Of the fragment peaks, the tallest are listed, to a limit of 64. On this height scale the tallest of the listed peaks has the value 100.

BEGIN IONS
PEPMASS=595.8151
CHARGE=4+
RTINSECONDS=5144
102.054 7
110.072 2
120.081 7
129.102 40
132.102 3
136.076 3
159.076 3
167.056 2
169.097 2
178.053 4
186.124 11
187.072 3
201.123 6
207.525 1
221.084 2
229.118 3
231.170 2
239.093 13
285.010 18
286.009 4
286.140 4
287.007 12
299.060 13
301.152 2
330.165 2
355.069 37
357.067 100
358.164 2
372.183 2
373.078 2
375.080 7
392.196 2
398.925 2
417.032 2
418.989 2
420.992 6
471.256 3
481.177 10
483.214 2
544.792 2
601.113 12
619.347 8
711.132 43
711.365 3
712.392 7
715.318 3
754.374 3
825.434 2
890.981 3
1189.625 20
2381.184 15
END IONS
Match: GKDAVEDLESVGKGAVHDVKDVL (confidence 90%)
Mods: none | Monoisotopic mass: 2379.2282 Da | Mass error: +1.3 ppm | Intensity explained: 13% | Bond coverage: 11 of 22 | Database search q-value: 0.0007 | Protein's organism: Homo sapiens | Residues the ladder does not order: G1-K2, L8-E9, S10-V11, G12-V16, H17-D21
Fragment ions: 186.124 b2, 619.347 y12^2, 712.392 y14^2, 102.054 immonium E, 890.981 y17^2, 715.318 b7, 471.256 b5, 132.102 y1, 110.072 immonium H, 372.183 b4, 301.152 b3, 825.434 y7, 169.097 b2-NH3, 231.170 y2, 358.164 b7^2

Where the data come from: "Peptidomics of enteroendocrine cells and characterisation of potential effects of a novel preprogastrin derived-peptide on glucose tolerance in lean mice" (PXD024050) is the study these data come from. Sample from Mus musculus. Digestion: none; peptides measured without protease treatment. Spectra were acquired on Q Exactive.